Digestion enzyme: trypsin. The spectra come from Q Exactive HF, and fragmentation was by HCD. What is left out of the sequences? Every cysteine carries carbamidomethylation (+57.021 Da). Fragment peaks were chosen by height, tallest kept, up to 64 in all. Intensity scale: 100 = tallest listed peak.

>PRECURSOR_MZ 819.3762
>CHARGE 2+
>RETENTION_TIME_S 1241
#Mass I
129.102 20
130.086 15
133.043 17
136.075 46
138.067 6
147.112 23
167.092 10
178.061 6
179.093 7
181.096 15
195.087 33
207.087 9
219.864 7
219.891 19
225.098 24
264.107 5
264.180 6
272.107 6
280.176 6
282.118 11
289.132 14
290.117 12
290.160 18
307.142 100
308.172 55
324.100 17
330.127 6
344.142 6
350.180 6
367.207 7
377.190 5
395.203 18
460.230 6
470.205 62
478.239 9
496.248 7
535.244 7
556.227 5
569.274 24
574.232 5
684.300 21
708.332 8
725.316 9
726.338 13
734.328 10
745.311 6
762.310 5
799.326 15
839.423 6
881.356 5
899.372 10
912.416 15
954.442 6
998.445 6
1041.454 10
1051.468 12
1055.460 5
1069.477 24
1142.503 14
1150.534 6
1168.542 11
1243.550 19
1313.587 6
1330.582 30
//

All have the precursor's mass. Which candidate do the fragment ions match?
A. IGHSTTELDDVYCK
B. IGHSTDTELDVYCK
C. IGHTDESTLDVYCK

A, that is, IGHSTTELDDVYCK.

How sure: 99%
Explained peaks: {"129.102": "y1-H2O", "130.086": "y1-NH3", "133.043": "imm C(cam)", "136.075": "imm Y", "147.112": "y1", "167.092": "GH-CO internal", "195.087": "GH internal", "207.087": "HS-H2O internal", "225.098": "HS internal", "264.107": "GHS-H2O internal", "280.176": "a3", "282.118": "GHS internal", "289.132": "y2-H2O", "290.117": "y2-NH3", "290.160": "b3-H2O", "307.142": "y2", "308.172": "b3", "324.100": "YC internal", "330.127": "DDV internal", "344.142": "LDD internal", "367.207": "a4", "377.190": "b4-H2O", "395.203": "b4", "470.205": "y3", "478.239": "b5-H2O", "496.248": "b5", "535.244": "b10^2", "569.274": "y4", "684.300": "y5", "708.332": "b7-H2O", "725.316": "y12-H2O^2", "726.338": "b7", "734.328": "y12^2", "799.326": "y6", "839.423": "b8", "912.416": "y7", "954.442": "b9", "1041.454": "y8", "1051.468": "b10-H2O", "1069.477": "b10", "1142.503": "y9", "1150.534": "b11-H2O", "1168.542": "b11", "1243.550": "y10", "1313.587": "b12-H2O", "1330.582": "y11"}